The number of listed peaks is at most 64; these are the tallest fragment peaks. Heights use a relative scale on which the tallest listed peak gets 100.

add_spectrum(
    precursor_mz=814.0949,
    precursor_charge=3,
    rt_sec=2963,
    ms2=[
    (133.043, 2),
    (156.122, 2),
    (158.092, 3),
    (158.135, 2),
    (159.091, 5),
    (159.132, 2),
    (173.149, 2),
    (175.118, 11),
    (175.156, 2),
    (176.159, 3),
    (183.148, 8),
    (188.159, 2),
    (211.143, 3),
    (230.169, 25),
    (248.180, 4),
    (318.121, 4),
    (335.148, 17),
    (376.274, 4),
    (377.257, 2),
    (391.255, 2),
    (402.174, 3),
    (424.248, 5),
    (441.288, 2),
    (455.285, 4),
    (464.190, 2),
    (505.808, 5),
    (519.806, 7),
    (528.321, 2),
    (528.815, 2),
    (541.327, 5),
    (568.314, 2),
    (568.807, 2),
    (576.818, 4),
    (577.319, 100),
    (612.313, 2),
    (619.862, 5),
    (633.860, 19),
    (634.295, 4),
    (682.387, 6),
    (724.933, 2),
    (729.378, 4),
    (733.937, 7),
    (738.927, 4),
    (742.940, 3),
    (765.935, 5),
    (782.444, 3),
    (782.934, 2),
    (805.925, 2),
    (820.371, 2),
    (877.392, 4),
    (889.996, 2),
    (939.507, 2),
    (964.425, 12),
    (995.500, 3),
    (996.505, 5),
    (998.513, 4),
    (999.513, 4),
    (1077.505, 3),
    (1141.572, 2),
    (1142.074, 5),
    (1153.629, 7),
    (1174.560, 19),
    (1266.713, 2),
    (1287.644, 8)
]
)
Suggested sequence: [+229.1629]-H[+57.0215]K[+229.1629]QEDIPISGWAVEC[+57.0215]R
Match probability: 90%
Elemental formula: C101[13C]8H172N28[15N]2O31S | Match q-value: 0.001 | Source protein: Propionyl-CoA carboxylase alpha chain, mitochondrial (Pcca, Q91ZA3) | Precursor neutral mass: 2439.263 Da
Assignments:
b5++: 577.319
intact tag: 230.169
y10: 1174.560
b6++: 633.860
y2: 335.148
y8: 964.425
y1: 175.118
int IP-CO: 183.148
y11: 1287.644
b4++: 519.806
b5: 1153.629
b7++: 682.387
imm W: 159.091
b1: 424.248
y7: 877.392
b3++: 455.285
y5: 634.295
b8++: 738.927
y2-NH3: 318.121
y9: 1077.505
y1-NH3: 158.092
int IP: 211.143
b9++: 782.444
y6-NH3++: 402.174
b5-H2O++: 568.314
b6: 1266.713
b12++: 939.507
b5-NH3++: 568.807
b2++: 391.255
int PISGWA: 612.313
imm C(cam): 133.043
y6: 820.371
y3: 464.190

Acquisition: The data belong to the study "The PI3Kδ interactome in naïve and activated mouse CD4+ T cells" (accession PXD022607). This sample is of Mus musculus origin. The sample: material: CD4+ T cell blasts; extract: streptavidin affinity purification; mixed: p110δ-AviTag vs control pull-down, unstimulated vs TCR-stimulated. The proteins had been digested by trypsin. Instrument used: Q Exactive Plus. Fragmentation used: HCD.